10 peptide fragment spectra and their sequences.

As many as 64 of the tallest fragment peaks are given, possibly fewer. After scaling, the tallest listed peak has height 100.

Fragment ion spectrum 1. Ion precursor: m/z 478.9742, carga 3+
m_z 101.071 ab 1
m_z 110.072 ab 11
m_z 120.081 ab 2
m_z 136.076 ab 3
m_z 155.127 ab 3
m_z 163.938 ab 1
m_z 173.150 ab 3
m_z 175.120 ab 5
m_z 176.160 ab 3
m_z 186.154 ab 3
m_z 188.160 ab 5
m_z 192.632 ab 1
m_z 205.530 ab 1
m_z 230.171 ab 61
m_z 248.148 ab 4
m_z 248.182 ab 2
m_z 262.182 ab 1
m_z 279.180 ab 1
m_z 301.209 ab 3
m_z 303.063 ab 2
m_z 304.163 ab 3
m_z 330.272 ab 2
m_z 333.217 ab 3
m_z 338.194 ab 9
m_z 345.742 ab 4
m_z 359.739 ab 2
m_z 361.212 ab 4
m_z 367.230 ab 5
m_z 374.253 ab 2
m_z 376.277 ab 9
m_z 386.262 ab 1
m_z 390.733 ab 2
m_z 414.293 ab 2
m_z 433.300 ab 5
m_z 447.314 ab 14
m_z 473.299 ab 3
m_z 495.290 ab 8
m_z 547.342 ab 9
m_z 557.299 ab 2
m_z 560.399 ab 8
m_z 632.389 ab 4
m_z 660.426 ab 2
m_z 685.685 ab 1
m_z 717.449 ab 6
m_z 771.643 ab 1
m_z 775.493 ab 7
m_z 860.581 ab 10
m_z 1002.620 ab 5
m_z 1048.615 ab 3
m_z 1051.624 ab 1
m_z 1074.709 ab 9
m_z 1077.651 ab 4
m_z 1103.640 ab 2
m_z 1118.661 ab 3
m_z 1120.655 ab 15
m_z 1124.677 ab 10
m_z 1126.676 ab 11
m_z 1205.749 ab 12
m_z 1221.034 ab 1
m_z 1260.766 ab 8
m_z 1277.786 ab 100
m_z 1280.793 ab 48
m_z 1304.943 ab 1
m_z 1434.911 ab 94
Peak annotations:
y1 +K(+229.16) 376.28
y2 +G 433.30
y3 +N 547.34
y4 +L 660.43
y5 +G 717.45
y6 +K(+229.16) 1074.71
b1 +(+229.16)-M 361.21
b2^2+ +K(+229.16) 359.74
b3 +G 775.49
b5 +LN 1002.62
a1 333.22
precursor-NH3^3+ 473.30
precursor 1434.91
whole tag 230.17
Top hit: (+229.16)-MK(+229.16)GLNGK(+229.16)
Certainty: highly likely, 90%
Alternative assignments: none
Chemical formula: C55[13C]12H118N13[15N]3O15S

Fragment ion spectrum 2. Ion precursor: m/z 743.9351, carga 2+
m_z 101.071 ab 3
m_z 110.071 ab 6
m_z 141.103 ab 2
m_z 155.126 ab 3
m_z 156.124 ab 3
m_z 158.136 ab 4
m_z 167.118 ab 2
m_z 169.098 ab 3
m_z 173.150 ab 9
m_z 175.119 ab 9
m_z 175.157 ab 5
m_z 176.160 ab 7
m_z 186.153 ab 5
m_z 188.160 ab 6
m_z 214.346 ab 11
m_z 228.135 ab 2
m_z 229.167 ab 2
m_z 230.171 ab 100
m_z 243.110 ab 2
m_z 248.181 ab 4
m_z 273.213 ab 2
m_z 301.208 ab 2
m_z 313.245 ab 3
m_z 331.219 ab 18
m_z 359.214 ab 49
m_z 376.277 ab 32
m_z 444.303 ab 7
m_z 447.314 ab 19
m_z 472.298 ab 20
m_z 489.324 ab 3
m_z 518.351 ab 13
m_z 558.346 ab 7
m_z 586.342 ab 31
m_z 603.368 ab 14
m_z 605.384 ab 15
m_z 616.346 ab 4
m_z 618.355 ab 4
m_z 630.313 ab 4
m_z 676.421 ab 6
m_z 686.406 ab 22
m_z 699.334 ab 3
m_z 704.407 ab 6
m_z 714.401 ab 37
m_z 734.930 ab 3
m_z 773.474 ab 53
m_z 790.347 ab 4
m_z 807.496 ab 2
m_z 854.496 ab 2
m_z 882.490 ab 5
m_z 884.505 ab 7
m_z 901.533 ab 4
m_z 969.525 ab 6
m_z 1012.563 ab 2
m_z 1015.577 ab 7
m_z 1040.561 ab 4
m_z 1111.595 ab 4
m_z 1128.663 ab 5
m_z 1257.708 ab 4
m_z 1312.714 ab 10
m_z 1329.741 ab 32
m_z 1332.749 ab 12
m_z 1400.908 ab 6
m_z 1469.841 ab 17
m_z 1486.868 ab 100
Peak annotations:
y1 +K(+229.16) 376.28
y2 +A 447.31
y3 +A 518.35
y4 +S 605.38
y5 +A 676.42
y6 +P 773.47
y7 +Q 901.53
y8 +N 1015.58
y9 +L 1128.66
b1 +(+229.16)-E 359.21
b2 +L 472.30
b3 +N 586.34
b4 +Q 714.40
b6 +PA 882.49
b7 +S 969.53
b8 +A 1040.56
b9 +A 1111.60
y7-NH3 884.51
a1 331.22
a2 444.30
a3 558.35
a4 686.41
a6 854.50
a8 1012.56
precursor-H2O^2+ 734.93
precursor 1486.87
int. PA-CO 141.10
int. PA 169.10
int. LN 228.14
int. NQ 243.11
Q immonium 101.07
whole tag 230.17
Top hit: (+229.16)-ELNQPASAAK(+229.16)
Certainty: almost certain, 99%
Alternative assignments: none
Chemical formula: C59[13C]8H113N15[15N]2O20

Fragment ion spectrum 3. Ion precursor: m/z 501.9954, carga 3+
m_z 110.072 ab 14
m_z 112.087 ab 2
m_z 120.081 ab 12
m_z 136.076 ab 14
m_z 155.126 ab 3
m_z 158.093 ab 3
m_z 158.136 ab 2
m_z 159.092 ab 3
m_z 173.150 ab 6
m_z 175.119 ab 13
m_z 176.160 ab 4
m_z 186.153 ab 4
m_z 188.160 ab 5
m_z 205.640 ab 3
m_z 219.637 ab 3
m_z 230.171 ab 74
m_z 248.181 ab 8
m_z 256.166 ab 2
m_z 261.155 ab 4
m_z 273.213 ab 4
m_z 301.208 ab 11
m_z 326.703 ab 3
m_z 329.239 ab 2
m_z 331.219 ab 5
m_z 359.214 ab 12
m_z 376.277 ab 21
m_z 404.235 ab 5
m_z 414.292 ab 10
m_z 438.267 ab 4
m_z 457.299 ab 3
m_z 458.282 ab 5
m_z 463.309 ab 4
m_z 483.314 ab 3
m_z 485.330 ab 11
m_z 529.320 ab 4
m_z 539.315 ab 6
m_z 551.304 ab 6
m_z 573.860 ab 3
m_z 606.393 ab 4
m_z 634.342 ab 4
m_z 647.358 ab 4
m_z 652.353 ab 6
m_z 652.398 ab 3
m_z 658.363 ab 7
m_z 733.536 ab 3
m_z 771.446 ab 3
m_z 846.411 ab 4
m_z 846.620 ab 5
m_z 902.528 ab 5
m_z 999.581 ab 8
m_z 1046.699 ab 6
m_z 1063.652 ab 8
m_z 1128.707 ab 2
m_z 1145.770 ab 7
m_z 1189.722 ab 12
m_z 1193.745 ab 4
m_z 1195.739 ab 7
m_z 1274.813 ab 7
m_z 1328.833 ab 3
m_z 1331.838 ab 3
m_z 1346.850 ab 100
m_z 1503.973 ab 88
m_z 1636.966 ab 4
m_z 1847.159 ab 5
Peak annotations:
y1 +K(+229.16) 376.28
y2 +K(+229.16) 733.54
y3 +L 846.62
y5 +AE 1046.70
y6 +V 1145.77
b1 +(+229.16)-E 359.21
b2 +V 458.28
b3 +A 529.32
b4 +E 658.36
b5 +L 771.45
b6 +K(+229.16) 1128.71
a1 331.22
precursor 1503.97
whole tag 230.17
Top hit: (+229.16)-EVAELK(+229.16)K(+229.16)
Certainty: highly likely, 90%
Alternative assignments: none
Chemical formula: C60[13C]12H125N12[15N]3O18

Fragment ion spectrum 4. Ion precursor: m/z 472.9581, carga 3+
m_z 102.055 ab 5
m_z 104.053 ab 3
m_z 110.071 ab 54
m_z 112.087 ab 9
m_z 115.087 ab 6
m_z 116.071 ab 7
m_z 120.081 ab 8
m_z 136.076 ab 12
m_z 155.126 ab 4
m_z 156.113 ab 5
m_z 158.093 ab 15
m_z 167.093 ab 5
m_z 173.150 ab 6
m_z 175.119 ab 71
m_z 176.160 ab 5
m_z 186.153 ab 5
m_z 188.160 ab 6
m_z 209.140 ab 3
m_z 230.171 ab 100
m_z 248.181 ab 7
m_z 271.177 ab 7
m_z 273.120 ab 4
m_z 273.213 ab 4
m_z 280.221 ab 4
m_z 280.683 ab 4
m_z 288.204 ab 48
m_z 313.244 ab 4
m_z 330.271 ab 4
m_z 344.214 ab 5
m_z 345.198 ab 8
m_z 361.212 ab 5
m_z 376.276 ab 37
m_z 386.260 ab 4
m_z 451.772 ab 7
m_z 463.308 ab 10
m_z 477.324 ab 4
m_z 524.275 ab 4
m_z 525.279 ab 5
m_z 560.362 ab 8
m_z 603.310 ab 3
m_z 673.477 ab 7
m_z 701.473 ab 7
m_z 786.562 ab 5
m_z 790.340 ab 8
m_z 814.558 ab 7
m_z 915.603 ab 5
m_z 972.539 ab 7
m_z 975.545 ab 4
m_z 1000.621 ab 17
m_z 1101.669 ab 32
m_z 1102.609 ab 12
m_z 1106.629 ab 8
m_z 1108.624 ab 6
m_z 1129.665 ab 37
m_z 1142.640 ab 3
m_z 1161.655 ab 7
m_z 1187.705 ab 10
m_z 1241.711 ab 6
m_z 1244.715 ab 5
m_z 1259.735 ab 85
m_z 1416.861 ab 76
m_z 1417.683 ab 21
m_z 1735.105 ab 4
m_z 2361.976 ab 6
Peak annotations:
y1 +R 175.12
y2 +I 288.20
y5 +EGE 603.31
b1 +(+229.16)-N 344.21
b2 +K(+229.16) 701.47
b3 +L 814.56
b5 +EG 1000.62
b6 +E 1129.67
y1-NH3 158.09
y2-NH3 271.18
a2 673.48
a3 786.56
a6 1101.67
precursor 1416.86
E immonium 102.06
R-NH3 immonium 112.09
whole tag 230.17
Top hit: (+229.16)-NK(+229.16)LEGEIR
Certainty: almost certain, 98%
Alternative assignments: none
Chemical formula: C56[13C]8H111N15[15N]2O18

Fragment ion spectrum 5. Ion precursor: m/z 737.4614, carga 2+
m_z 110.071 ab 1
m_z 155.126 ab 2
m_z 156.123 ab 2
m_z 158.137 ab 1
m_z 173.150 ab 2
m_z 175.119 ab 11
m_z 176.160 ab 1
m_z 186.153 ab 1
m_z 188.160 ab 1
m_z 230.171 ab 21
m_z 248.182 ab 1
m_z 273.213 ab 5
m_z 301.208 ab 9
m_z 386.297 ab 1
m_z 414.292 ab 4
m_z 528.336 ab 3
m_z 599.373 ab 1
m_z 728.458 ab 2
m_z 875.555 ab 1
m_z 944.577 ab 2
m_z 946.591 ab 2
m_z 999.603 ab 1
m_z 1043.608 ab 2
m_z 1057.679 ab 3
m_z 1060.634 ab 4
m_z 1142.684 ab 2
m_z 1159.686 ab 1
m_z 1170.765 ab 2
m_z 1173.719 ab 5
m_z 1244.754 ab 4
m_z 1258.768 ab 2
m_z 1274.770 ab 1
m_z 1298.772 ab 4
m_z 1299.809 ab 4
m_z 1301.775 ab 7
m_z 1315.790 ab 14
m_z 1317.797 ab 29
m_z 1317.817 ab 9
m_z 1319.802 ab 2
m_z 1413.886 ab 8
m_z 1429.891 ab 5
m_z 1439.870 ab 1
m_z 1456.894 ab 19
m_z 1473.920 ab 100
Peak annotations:
y1 +R 175.12
y5 875.56
y6 +A 946.59
y7 +N 1060.63
y8 +L 1173.72
b1 +(+229.16)-A 301.21
b2 +L 414.29
b3 +N 528.34
b4 +A 599.37
b6 +TK(+229.16) 1057.68
b7 +L 1170.77
b8 +E 1299.81
y7-NH3 1043.61
a1 273.21
a2 386.30
precursor-H2O^2+ 728.46
precursor 1473.92
whole tag 230.17
Top hit: (+229.16)-ALNATK(+229.16)LER
Certainty: almost certain, 99%
Alternative assignments: none
Chemical formula: C59[13C]8H118N16[15N]2O18

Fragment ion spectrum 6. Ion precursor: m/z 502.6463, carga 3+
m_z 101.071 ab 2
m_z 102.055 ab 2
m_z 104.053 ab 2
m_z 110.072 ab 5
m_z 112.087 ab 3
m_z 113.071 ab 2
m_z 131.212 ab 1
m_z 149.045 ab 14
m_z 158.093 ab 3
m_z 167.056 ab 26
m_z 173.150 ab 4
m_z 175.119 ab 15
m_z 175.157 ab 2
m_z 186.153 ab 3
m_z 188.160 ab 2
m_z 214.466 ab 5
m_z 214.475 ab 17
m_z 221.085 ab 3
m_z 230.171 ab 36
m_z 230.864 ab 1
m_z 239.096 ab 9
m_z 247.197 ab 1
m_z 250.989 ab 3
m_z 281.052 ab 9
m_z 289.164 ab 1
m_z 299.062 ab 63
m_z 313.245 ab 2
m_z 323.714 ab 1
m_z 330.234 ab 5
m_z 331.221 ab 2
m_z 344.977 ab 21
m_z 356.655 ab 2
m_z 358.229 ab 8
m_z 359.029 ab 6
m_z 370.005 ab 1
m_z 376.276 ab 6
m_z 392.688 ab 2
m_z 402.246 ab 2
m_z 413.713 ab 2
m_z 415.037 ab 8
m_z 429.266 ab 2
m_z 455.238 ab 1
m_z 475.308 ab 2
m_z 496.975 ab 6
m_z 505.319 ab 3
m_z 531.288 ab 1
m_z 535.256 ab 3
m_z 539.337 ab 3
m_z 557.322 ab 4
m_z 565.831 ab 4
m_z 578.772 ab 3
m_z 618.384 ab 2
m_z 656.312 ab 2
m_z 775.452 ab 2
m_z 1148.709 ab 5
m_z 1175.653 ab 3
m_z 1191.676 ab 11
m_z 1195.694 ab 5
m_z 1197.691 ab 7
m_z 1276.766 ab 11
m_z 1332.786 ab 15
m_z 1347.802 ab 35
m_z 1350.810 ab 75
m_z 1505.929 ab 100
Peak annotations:
y1 +K(+229.16) 376.28
y2 +E 505.32
y4^2+ +SK(+229.16) 475.31
y5^2+ +Q 539.34
y6 +A 1148.71
b1 +(+229.16)-Q 358.23
b2 +A 429.27
b3 +Q 557.32
b6^2+ +SK(+229.16)E 565.83
a1 330.23
precursor-NH3^3+ 496.98
precursor 1505.93
Q immonium 101.07
E immonium 102.06
whole tag 230.17
Top hit: (+229.16)-QAQSK(+229.16)EK(+229.16)
Certainty: highly likely, 90%
Alternative assignments: none
Chemical formula: C57[13C]12H119N14[15N]3O19

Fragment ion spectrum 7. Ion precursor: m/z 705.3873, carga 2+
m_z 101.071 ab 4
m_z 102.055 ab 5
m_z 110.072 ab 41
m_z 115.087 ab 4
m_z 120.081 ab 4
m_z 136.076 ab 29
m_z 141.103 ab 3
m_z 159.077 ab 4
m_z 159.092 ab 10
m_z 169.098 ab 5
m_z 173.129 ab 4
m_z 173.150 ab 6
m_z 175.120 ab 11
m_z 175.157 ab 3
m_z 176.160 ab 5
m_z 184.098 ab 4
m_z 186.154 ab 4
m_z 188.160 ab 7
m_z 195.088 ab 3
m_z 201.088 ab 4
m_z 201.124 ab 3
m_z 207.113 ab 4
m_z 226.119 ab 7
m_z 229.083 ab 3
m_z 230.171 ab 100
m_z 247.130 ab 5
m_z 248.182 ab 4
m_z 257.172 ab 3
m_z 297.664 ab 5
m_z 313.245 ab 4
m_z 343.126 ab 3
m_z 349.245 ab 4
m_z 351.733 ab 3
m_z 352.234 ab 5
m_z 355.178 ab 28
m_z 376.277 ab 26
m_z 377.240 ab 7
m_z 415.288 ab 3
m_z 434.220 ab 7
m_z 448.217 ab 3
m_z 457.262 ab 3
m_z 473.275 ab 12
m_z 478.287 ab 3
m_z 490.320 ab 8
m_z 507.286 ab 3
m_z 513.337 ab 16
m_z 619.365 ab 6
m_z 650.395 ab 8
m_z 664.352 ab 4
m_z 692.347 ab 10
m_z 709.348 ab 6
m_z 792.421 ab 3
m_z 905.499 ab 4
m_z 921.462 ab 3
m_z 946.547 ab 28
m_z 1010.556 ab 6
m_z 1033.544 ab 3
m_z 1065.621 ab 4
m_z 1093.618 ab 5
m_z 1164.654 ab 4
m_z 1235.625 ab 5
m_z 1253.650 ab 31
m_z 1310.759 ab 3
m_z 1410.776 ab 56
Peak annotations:
y1 +K(+229.16) 376.28
y2 +N 490.32
y3 +E 619.37
y7 1033.54
b1 +(+229.16)-F 377.24
b4 +EGE 692.35
a1 349.25
a2 478.29
a4 664.35
E immonium 102.06
F immonium 120.08
whole tag 230.17
Top hit: (+229.16)-FEGEVENK(+229.16)
Certainty: highly likely, 90%
Alternative assignments: none
Chemical formula: C57[13C]8H102N12[15N]2O20

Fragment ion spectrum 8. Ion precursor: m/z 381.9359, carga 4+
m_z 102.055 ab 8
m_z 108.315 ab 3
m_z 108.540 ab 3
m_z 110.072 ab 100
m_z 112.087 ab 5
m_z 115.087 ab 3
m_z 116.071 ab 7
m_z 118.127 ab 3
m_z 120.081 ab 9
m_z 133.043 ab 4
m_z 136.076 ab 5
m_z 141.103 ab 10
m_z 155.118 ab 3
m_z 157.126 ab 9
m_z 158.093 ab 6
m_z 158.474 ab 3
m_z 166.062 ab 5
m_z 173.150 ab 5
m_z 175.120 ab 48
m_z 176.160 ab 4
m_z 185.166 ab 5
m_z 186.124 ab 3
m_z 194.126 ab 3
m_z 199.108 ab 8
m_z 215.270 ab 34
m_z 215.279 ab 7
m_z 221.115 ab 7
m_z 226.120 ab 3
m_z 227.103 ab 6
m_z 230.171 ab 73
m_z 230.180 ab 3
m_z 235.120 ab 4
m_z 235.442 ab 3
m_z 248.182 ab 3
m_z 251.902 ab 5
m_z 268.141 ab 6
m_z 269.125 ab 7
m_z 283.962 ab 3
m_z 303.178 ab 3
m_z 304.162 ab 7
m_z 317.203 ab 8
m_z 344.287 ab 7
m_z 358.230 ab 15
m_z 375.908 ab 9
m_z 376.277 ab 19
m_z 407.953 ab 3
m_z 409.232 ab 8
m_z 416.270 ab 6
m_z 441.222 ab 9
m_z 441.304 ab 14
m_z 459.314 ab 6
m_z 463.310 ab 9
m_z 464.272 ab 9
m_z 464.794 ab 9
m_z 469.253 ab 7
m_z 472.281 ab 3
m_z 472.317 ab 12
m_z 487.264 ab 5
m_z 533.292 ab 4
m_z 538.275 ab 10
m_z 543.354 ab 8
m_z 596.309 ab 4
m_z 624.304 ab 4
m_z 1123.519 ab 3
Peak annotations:
y1 +R 175.12
y2 +E 304.16
y3 +H 441.22
y3^2+ 221.12
y4 +P 538.28
b1 +(+229.16)-S 317.20
b2 +F 464.27
b3 +C(+57.02) 624.30
y1-NH3 158.09
a3 596.31
E immonium 102.06
H immonium 110.07
R-NH3 immonium 112.09
F immonium 120.08
C(cam) immonium 133.04
whole tag 230.17
Top hit: (+229.16)-SFC(+57.02)HPEPHER
Certainty: almost certain, 99%
Alternative assignments: none
Chemical formula: C63[13C]4H98N19[15N]O19S

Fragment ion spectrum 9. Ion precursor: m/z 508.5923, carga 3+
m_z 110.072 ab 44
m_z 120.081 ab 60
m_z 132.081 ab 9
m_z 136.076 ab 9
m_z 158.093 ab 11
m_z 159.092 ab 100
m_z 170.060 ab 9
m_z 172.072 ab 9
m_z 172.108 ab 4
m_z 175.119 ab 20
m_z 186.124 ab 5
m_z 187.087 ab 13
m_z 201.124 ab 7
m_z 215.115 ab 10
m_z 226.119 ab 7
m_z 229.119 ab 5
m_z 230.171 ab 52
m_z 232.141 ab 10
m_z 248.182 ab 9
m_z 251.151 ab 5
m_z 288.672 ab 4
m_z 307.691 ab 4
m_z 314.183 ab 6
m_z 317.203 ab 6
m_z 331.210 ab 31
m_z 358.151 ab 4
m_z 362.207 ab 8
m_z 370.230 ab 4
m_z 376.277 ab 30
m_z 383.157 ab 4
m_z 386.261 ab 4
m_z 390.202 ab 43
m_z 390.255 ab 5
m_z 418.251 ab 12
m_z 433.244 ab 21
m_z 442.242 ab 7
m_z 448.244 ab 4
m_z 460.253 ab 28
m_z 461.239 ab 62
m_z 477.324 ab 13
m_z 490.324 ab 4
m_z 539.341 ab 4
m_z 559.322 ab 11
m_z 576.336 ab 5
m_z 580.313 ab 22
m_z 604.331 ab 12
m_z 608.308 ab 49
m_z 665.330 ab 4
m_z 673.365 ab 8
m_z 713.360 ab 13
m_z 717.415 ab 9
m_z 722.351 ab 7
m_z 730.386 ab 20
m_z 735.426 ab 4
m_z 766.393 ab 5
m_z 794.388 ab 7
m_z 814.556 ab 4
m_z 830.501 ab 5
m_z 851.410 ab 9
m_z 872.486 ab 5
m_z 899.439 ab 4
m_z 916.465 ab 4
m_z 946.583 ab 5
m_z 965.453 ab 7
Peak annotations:
y1 +R 175.12
y2 +G 232.14
y3 +V 331.21
y4 +E 460.25
y5 +V 559.32
y6 +N 673.37
y7 +G 730.39
y8 +W 916.47
b1 +(+229.16)-C(+57.02) 390.20
b2 +A 461.24
b3 +F 608.31
b4 +W 794.39
b5 +G 851.41
b6 +N 965.45
y1-NH3 158.09
y2-NH3 215.12
y3-NH3 314.18
y4-H2O 442.24
y7-NH3 713.36
y8-NH3 899.44
a1 362.21
a2 433.24
a3 580.31
a4 766.39
int. GN 172.07
int. VE-CO 201.12
int. VE 229.12
int. WGN 358.15
F immonium 120.08
W immonium 159.09
whole tag 230.17
Top hit: (+229.16)-C(+57.02)AFWGNVEVGR
Certainty: almost certain, 99%
Alternative assignments: none
Chemical formula: C65[13C]4H103N18[15N]O18S

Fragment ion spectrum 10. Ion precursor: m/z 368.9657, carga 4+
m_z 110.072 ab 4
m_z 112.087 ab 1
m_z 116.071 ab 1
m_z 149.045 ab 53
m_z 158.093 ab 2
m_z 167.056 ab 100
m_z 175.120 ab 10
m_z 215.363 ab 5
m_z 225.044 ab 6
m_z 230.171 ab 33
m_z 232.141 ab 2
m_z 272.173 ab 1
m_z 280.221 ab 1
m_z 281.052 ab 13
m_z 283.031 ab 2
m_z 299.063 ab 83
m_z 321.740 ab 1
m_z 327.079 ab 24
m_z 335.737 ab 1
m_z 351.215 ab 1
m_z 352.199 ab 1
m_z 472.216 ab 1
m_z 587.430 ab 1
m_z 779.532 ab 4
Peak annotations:
y1 +R 175.12
y2 +G 232.14
b1 +(+229.16)-K(+229.16) 587.43
y1-NH3 158.09
y4-NH3 472.22
H immonium 110.07
R-NH3 immonium 112.09
whole tag 230.17
Top hit: (+229.16)-K(+229.16)M(+15.99)HLQEGR
Certainty: highly likely, 90%
Alternative assignments: none
Chemical formula: C57[13C]8H111N17[15N]2O17S

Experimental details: The biological source of the sample is Homo sapiens. Peptides were generated by digestion with trypsin. Instrument = Q Exactive HF-X. Fragment peaks have been charge-reduced to 1+ wherever their charge could be determined.